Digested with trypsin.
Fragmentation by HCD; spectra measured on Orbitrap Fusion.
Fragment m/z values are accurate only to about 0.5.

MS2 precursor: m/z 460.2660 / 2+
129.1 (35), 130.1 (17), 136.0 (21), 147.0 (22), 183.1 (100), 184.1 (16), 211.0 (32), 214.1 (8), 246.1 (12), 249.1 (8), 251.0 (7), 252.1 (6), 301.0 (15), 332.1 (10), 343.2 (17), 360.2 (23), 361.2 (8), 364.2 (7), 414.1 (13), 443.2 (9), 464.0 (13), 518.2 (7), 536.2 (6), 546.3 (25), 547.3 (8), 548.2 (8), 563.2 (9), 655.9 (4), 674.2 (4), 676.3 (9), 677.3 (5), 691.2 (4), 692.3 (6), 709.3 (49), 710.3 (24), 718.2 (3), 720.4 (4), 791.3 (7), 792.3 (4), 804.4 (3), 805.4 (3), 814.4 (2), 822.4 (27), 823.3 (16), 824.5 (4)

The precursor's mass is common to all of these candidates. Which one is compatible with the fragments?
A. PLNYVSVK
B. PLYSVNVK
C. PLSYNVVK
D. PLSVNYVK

Choose B, PLYSVNVK.

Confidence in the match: confident
Peak identities: 147.0 (y_1); 246.1 (y_2); 360.2 (y_3); 546.3 (y_5); 709.3 (y_6); 822.4 (y_7); 211.0 (b_2); 674.2 (b_6); 129.1 (y_1-H2O); 343.2 (y_3-NH3); 691.2 (y_6-H2O); 692.3 (y_6-NH3); 804.4 (y_7-H2O); 805.4 (y_7-NH3); 443.2 (b_4-H2O); 183.1 (a_2); 136.0 (Imm-Y); 361.2 (y_3 isotope); 547.3 (y_5 isotope); 710.3 (y_6 isotope); 823.3 (y_7 isotope)